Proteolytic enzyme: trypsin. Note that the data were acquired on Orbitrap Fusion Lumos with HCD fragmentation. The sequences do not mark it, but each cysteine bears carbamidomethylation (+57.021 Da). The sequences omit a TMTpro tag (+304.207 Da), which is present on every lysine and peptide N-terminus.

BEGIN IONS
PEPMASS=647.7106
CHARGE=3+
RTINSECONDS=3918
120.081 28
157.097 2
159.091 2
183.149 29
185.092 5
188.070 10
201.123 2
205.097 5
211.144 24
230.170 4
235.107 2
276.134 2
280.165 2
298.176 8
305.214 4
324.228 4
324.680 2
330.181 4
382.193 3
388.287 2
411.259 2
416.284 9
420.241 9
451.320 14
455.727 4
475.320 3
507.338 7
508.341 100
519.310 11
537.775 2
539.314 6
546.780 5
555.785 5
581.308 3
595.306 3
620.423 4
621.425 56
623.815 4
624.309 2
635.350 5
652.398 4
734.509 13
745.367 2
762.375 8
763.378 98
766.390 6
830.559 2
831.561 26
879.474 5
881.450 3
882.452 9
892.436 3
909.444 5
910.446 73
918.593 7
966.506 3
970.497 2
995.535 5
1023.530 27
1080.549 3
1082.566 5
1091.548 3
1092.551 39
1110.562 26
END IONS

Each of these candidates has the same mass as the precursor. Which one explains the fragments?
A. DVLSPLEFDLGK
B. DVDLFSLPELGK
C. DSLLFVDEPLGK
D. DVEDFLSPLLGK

Choose D, DVEDFLSPLLGK.

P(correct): 99%
Peak annotations: y2 = 508.34; b4 = 763.38; b5 = 910.45; y3 = 621.43; b7-H2O = 1092.55; int. PL-CO = 183.15; imm. F = 120.08; b6 = 1023.53; b7 = 1110.56; y5 = 831.56; int. PL = 211.14; y1 = 451.32; y4 = 734.51; b2 = 519.31; b1 = 420.24; y5++ = 416.28; a5 = 882.45; int. LSP = 298.18; y7-H2O++ = 507.34; y6 = 918.59; int. SP = 185.09; a6 = 995.54; a7 = 1082.57; int. PLL = 324.23; cleaved tag = 305.21; b5-H2O = 892.44; b4-H2O = 745.37; int. LS = 201.12; int. LSPL = 411.26; int. LSP-H2O = 280.17; int. SP-CO = 157.10